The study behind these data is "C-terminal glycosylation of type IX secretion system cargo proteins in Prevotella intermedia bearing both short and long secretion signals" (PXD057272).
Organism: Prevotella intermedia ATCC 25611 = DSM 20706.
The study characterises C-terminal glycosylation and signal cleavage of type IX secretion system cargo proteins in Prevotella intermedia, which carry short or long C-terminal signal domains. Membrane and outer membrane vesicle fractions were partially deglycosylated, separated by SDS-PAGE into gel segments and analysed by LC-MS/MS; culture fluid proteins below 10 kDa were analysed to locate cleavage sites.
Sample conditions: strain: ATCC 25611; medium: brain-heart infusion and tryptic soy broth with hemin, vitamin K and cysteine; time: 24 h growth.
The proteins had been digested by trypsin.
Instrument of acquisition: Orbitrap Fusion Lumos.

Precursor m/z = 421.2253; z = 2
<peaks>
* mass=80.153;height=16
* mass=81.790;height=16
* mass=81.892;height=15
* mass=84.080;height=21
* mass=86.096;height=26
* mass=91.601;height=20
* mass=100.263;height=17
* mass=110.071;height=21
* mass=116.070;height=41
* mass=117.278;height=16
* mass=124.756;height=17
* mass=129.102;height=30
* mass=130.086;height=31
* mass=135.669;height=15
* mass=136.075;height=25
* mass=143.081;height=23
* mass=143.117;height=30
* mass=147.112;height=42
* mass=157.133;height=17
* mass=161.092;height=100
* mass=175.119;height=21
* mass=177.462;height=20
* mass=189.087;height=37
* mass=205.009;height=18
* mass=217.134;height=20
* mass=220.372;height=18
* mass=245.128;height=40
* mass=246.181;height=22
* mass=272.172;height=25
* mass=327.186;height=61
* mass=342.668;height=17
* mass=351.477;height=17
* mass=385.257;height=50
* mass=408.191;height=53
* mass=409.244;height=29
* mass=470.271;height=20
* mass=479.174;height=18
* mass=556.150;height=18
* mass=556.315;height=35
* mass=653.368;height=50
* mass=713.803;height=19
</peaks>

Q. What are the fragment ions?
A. 147.112 -> y1+ +K, 246.181 -> y2+ +V, 409.244 -> y3+ +Y, 556.315 -> y4+ +F, 653.368 -> y5+ +P, 327.186 -> y5++, 189.087 -> b2+ +TS, 129.102 -> y1-H2O+, 130.086 -> y1-NH3+, 161.092 -> a2+, 408.191 -> internal-PFY, 84.080 -> imm(K-NH3), 136.075 -> imm(Y)

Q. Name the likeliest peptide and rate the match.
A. TSPFYVK [firm]